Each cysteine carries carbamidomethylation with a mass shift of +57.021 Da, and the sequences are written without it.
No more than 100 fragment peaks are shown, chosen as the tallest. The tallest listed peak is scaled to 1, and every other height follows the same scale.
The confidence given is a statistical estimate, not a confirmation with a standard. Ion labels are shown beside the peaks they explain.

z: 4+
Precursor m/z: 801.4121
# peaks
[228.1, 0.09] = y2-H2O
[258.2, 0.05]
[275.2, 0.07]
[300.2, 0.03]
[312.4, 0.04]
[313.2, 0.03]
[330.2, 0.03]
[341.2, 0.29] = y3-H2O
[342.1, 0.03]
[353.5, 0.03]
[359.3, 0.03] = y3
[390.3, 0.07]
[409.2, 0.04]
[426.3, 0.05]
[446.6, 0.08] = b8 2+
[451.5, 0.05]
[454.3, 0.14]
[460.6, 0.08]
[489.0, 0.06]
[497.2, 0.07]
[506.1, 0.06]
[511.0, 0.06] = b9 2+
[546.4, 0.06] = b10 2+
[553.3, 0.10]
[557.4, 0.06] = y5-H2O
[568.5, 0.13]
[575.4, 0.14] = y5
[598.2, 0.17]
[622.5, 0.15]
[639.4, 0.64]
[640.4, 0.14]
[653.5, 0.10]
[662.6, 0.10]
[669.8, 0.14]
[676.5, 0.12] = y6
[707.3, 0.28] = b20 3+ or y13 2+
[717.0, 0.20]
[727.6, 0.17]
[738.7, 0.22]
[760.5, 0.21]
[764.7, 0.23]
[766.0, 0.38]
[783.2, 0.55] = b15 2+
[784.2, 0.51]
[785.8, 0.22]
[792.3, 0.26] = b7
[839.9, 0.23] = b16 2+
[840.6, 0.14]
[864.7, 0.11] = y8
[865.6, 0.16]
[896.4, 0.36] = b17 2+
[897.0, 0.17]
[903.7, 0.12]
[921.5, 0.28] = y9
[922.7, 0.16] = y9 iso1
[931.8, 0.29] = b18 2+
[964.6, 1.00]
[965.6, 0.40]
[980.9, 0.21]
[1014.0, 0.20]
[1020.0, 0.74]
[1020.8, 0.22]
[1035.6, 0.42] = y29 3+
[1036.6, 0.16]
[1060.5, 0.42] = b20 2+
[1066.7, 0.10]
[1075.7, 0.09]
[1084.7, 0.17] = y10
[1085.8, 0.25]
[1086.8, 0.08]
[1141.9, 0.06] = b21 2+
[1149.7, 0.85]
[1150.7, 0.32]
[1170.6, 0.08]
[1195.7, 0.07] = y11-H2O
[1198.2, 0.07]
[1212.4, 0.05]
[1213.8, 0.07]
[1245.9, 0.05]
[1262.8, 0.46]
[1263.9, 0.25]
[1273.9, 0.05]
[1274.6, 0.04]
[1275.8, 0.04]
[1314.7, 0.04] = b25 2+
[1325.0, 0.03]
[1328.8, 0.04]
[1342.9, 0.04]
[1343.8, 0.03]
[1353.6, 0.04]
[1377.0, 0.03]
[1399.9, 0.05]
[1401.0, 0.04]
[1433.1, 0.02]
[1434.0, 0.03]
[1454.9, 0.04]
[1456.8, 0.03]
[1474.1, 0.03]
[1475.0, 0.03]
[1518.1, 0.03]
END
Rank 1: VVHYGHVVEAGSSLELIAQEYGTSTDTLVK, 0.99
Formula: C142H224N36O48 | Calculated monoisotopic mass: 3201.6194 Da | Share of listed intensity explained: 29%

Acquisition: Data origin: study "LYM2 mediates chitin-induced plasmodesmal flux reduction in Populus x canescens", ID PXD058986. Sample organism: Populus tremula x Populus alba. Proteins were proteolysed with trypsin. The mass spectrometer used for acquisition was LTQ Orbitrap Velos. Expect fragment mass errors of up to 0.5 m/z.